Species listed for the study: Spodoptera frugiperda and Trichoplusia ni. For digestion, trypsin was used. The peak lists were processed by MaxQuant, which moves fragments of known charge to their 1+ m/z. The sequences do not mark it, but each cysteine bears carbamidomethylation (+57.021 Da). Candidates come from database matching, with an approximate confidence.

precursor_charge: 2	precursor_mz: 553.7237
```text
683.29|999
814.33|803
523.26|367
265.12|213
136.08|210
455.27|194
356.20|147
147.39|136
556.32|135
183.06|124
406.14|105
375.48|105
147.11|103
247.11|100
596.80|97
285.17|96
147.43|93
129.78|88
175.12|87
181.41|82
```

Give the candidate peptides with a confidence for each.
{"EYMCNAYR": "99%"}

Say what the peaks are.
Imm-Y 136.08, y1 175.12, a2 265.12, b3-H2O 406.14, y4 523.26, y5 683.29, y6 814.33